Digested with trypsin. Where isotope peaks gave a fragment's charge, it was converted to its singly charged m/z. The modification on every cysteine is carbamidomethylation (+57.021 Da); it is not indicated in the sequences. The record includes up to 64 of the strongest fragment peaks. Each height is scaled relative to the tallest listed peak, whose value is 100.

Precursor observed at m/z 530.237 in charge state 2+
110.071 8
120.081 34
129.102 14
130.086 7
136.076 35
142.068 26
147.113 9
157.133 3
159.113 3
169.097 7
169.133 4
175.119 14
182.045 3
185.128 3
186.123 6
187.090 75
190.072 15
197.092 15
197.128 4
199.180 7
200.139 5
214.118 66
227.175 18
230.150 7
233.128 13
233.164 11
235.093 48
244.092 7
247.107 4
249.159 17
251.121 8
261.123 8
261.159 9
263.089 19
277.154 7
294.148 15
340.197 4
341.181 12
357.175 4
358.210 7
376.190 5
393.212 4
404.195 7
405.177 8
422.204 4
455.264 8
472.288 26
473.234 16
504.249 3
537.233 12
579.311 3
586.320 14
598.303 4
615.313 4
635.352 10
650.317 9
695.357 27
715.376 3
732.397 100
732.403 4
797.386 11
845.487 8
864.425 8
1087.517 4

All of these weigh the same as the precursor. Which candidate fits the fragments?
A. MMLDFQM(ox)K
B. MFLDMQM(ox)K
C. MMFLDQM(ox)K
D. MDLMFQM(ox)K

Candidate C. The counts of b and y ions that match are 5 for A, 3 for B, 7 for C and 3 for D.

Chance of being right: 0.99
Explained peaks: imm F at 120.081, y1-H2O at 129.102, y1-NH3 at 130.086, y1 at 147.113, y2-CH4SO at 230.150, a2 at 235.093, b2 at 263.089, y2 at 294.148, int(LDQ) at 357.175, y3-CH4SO at 358.210, y3-H2O at 404.195, y3-NH3 at 405.177, y3 at 422.204, y4-CH4SO at 473.234, int(FLDQ) at 504.249, y4 at 537.233, y5-CH4SO at 586.320, y5 at 650.317, y6 at 797.386, y7-CH4SO at 864.425